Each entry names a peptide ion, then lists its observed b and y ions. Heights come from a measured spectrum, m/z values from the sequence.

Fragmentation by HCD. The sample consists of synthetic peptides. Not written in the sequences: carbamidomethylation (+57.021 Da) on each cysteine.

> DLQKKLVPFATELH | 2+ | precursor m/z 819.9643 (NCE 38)
1282.752  1 = y11, 1154.657  3 = y10, 1026.562  3 = y9, 913.478  4 = y8, 825.519  12 = b7
814.409  25 = y7, 726.451  14 = b6, 717.357  2 = y6, 613.367  6 = b5, 570.288  6 = y5
499.251  7 = y4, 485.272  2 = b4, 398.203  5 = y3, 357.177  9 = b3, 269.161  25 = y2
229.118  17 = b2, 156.077  100 = y1

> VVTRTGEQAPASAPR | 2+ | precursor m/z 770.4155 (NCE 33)
1268.659  100 = b13, 1084.538  100 = y11, 942.500  100 = b9, 797.426  100 = y8, 598.331  100 = y6

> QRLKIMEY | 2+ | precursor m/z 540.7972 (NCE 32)
899.513  29 = b7, 796.427  5 = y6, 770.471  98 = b6, 683.343  3 = y5, 639.430  87 = b5
526.346  84 = b4, 450.260  60 = b7(2+), 442.164  15 = y3, 398.251  16 = b3, 385.739  21 = b6(2+)
320.219  13 = b5(2+), 311.124  23 = y2, 285.167  19 = b2, 263.677  3 = b4(2+), 182.081  100 = y1

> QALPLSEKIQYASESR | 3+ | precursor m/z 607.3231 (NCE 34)
1410.722  5 = y12, 1297.638  23 = y11, 1210.606  8 = y10, 1081.564  19 = y9, 953.469  62 = y8
846.452  3 = y15(2+), 840.385  86 = y7, 810.933  15 = y14(2+), 754.391  100 = y13(2+), 739.398  4 = b7
712.326  71 = y6, 705.865  30 = y12(2+), 649.323  52 = y11(2+), 605.807  6 = y10(2+), 549.263  42 = y5
541.285  17 = y9(2+), 478.226  28 = y4, 420.696  2 = y7(2+), 391.194  7 = y3, 313.187  53 = b3
262.151  40 = y2, 200.103  54 = b2, 175.119  18 = y1

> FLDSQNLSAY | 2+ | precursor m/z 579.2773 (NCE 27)
976.473  8 = b9, 905.436  7 = b8, 818.404  11 = b7, 705.320  16 = b6, 591.277  6 = b5
453.234  4 = y4, 376.187  2 = b3, 340.150  7 = y3, 261.160  9 = b2, 253.118  33 = y2
182.081  100 = y1

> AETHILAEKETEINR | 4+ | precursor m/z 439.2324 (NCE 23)
761.379  3 = y6, 676.838  2 = b12(2+), 658.364  10 = y11(2+), 632.336  4 = y5, 601.822  17 = y10(2+)
561.628  34 = y14(3+), 552.278  4 = b5, 545.280  19 = y9(2+), 531.289  2 = y4, 527.270  2 = b14(3+)
518.614  77 = y13(3+), 509.762  3 = y8(2+), 484.932  5 = y12(3+), 445.241  3 = y7(2+), 439.245  100 = y11(3+)
402.246  4 = y3, 289.162  3 = y2, 276.642  1 = b5(2+), 201.087  8 = b2

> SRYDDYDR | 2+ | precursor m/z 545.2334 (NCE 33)
915.348  5 = b7, 846.326  47 = y6, 683.263  24 = y5, 637.258  100 = b5, 568.236  20 = y4
522.231  29 = b4, 453.209  86 = y3, 407.204  5 = b3, 290.146  30 = y2, 244.140  11 = b2
175.119  15 = y1

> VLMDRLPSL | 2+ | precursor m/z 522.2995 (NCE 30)
944.523  20 = y8, 912.497  7 = b8, 831.439  100 = y7, 728.412  11 = b6, 700.399  19 = y6
615.328  3 = b5, 585.372  4 = y5, 472.765  4 = y8(2+), 316.187  6 = y3, 219.134  5 = y2
213.160  19 = b2, 132.102  16 = y1

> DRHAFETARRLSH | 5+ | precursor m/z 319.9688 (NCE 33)
668.395  7 = y5, 627.300  3 = b5, 594.318  3 = y10(2+), 558.799  39 = y9(2+), 512.294  4 = y4
485.265  67 = y8(2+), 480.231  34 = b4, 420.744  34 = y7(2+), 409.194  63 = b3, 396.548  6 = y10(3+)
378.675  6 = b6(2+), 372.868  20 = y9(3+), 370.220  7 = y6(2+), 356.193  4 = y3, 334.701  1 = y5(2+)
323.846  14 = y8(3+), 314.154  7 = b5(2+), 280.831  16 = y7(3+), 272.135  86 = b2, 256.651  4 = y4(2+)
247.149  3 = y6(3+), 243.109  23 = y2, 240.619  13 = b4(2+), 205.101  51 = b3(2+), 156.077  100 = y1

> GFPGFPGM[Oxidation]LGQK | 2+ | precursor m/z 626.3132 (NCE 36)
1047.529  5 = y10, 950.476  21 = y9, 893.455  9 = y8, 746.387  100 = y7, 649.334  11 = y6
592.312  3 = y5, 524.268  14 = y10(2+), 506.240  2 = b5, 447.231  7 = y8(2+), 445.277  11 = y4
373.697  21 = y7(2+), 359.171  7 = b4, 332.193  13 = y3, 302.150  34 = b3, 275.171  2 = y2
205.097  5 = b2, 147.113  6 = y1